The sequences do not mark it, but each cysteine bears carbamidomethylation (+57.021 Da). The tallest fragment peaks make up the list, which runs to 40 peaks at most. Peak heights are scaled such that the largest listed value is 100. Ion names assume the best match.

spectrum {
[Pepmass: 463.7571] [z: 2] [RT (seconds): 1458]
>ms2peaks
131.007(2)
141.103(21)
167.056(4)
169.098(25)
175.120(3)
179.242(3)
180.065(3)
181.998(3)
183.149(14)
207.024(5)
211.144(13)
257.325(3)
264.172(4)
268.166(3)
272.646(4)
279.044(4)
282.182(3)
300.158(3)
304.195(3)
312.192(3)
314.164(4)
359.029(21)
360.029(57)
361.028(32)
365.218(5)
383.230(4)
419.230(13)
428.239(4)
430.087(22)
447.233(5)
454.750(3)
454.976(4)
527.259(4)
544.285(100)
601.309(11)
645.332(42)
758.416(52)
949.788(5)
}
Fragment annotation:
  175.120 y1+ +R
  447.233 y4+ +TGN
  544.285 y5+ +P
  272.646 y5++
  645.332 y6+ +T
  758.416 y7+ +L
  428.239 y8++ +P
  169.098 b2+ +AP
  282.182 b3+ +L
  383.230 b4+ +T
  527.259 y5-NH3+
  314.164 y6-H2O++
  419.230 y8-H2O++
  264.172 b3-H2O+
  365.218 b4-H2O+
  141.103 a2+
  454.750 precursor-H2O++
  183.149 internal PL-CO
  211.144 internal PL
  300.158 internal TPT
  312.192 internal PLT
Sequence: APLTPTGNR 0.99
Theoretical neutral mass: 925.4981 Da
Explained intensity: 65%
Cleavages seen: 6 of 8
Protein: Transcription factor 19 (TCF19, Q9Y242)
Protein positions: 260-268
Neutral mass: 925.500 Da
Order not shown by the fragments: T6-N8

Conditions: Organism(s): Homo sapiens. Digest: trypsin. MS/MS fragmentation: HCD.